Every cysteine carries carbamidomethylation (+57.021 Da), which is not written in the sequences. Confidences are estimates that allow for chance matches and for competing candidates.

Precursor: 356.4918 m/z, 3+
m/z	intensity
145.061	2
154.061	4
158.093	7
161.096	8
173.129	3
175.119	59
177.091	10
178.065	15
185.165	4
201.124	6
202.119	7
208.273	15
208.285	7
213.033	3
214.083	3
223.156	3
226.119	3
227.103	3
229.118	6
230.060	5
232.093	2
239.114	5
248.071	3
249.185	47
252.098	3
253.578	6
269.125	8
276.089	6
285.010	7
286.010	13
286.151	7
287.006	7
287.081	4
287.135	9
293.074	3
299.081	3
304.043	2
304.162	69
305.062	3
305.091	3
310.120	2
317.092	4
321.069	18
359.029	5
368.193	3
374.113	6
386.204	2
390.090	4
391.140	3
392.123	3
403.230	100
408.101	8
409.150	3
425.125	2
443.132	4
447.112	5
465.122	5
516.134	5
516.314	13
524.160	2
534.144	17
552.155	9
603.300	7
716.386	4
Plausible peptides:
1) CCSGSLVER | firm, 99%
Mods: only the fixed ones | Bond coverage: 7 of 8 | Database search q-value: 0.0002
Ion assignments:
403.230: y3
304.162: y2
175.119: y1
321.069: b2
534.144: b5-18
516.314: y4
287.135: y2-17
552.155: b5
408.101: b3
286.151: y2-18
158.093: y1-17
202.119: y3^2+
229.118: VE internal
201.124: SL internal
447.112: b4-18
230.060: CS-18 internal
465.122: b4
287.081: CSG-18 internal
390.090: b3-18
305.091: CSG internal
293.074: a2
392.123: CSGS internal
248.071: CS internal
173.129: SL-28 internal
214.083: SGS-18 internal
524.160: a5
386.204: y3-17
145.061: SG internal
232.093: SGS internal

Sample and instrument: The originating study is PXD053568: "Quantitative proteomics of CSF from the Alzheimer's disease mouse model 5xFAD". Sample from Mus musculus. Conditions of this sample: material: cerebrospinal fluid. Digest: trypsin. These are HCD spectra acquired on Q Exactive HF.